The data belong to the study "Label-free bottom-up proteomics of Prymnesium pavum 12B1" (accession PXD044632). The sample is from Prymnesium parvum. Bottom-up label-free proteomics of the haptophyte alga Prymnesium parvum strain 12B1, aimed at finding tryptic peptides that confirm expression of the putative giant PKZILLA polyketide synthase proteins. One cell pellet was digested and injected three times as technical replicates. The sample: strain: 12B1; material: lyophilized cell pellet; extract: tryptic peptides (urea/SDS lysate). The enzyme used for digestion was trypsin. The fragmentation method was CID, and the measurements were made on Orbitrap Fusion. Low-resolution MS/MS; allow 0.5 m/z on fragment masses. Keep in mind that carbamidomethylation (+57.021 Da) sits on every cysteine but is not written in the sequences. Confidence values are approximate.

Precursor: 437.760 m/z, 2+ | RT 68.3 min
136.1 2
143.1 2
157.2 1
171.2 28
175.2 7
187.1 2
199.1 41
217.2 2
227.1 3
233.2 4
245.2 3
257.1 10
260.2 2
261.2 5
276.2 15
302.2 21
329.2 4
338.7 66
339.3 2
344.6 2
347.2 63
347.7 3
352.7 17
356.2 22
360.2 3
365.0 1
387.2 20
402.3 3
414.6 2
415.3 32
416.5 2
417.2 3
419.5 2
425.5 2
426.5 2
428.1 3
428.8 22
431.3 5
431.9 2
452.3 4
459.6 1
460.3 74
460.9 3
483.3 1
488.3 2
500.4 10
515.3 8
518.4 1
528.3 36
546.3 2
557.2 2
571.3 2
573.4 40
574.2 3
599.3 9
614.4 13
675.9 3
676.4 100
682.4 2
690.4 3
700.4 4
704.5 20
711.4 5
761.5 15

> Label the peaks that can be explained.
a2+ 143.1 | b2+ 171.2 | y1+ 175.2 | y2+ 276.2 | b3+ 302.2 | y3-H2O+ 329.2 | y3+ 347.2 | y6++ 352.7 | a4+ 387.2 | b4+ 415.3 | precursor-H2O++ 428.8 | y4+ 460.3 | a5+ 500.4 | b5+ 528.3 | y5+ 573.4 | y5+ isotope 574.2 | b6+ 599.3 | b7-H2O+ 682.4 | b7+ 700.4 | y6+ 704.5 | y7+ 761.5

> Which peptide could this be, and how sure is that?
LGMLLATR
Confidence: 0.99
Runners-up: none